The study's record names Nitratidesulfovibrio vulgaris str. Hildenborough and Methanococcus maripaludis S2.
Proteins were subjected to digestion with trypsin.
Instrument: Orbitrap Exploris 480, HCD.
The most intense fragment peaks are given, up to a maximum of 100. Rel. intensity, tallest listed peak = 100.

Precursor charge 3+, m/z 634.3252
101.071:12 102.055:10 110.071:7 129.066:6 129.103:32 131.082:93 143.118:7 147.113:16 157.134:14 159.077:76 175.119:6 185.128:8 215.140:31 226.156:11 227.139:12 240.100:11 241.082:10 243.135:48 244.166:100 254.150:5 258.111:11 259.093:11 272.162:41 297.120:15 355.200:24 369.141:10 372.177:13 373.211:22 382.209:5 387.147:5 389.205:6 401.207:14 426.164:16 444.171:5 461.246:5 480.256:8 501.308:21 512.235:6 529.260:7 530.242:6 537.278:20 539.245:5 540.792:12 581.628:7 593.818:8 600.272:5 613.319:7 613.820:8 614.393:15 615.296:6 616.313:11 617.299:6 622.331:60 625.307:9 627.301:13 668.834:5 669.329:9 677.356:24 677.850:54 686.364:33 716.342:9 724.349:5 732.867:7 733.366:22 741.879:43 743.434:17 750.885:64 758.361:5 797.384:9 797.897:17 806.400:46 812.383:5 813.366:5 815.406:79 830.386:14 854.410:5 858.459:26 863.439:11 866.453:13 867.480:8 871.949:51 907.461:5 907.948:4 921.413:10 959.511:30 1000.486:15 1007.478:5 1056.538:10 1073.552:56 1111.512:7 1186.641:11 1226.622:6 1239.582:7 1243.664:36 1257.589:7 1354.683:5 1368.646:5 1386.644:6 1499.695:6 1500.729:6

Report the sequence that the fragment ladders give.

The precursor at m/z 634.3252, charge 3+, has a neutral mass of 1899.954 Da.

y ions in order from the C-terminus, measured from water plus a proton (19.018):
y1 147.113: +128.095 = K
y2 244.166: +97.053 = P
y3 373.211: +129.045 = E
y4 501.308: +128.097 = K
y5 614.393: +113.085 = L/I
y6 743.434: +129.041 = E
y7 858.459: +115.025 = D
y8 959.511: +101.052 = T
y9 1073.552: +114.041 = N
y10 1186.641: +113.089 = L/I
y11 1243.664: +57.023 = G
From the last y ion up to MH+: 657.30 = an unassigned stretch

b series | from N-terminus | start H+ (1.007):
b2 159.077: +158.070 = possibly A + S, or G + T
b3 272.162: +113.085 = L/I
b4 401.207: +129.045 = E
b5 530.242: +129.035 = E

Joining the ladders at b 530.242 and y 1243.664: 128.06 = Q

That gives [158.070 Da]LEEQGLNTDELKEPK; these steps do not settle the rest. Read L as L or I.

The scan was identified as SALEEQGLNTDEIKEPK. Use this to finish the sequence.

- SA: calculated 158.069, observed 158.070
Whole peptide: calculated 1899.943 Da, measured 1899.954.

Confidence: high, 99%
Peak identities:
244.17  y2
131.08  a2
815.41  y14²⁺
159.08  b2
750.89  y13²⁺
622.33  y11²⁺
1073.55  y9
677.85  y12-NH3²⁺
871.95  y15²⁺
243.14  int LE
806.40  y14-H2O²⁺
741.88  y13-H2O²⁺
272.16  b3
1243.66  y11
686.36  y12²⁺
129.10  y1-H2O
215.14  int LE-CO
959.51  y8
858.46  y7
355.20  y3-H2O
677.36  y12-H2O²⁺
373.21  y3
501.31  y4
537.28  y9²⁺
743.43  y6
147.11  y1
614.39  y5
401.21  b4
157.13  int AL-CO
372.18  int LEE
227.14  y2-NH3
101.07  Imm-Q
240.10  int EQ-H2O
258.11  int EQ
1186.64  y10
259.09  int EE
226.16  y2-H2O
863.44  y15-NH3²⁺
241.08  int EE-H2O
1056.54  y9-NH3
102.06  Imm-E
593.82  y10²⁺
185.13  int AL
480.26  y8²⁺
613.82  y11-NH3²⁺
613.32  y11-H2O²⁺
530.24  b5
1226.62  y11-NH3
512.24  b5-H2O
254.15  b3-H2O
907.46  y16²⁺
444.17  int EEQG
1354.68  y12-NH3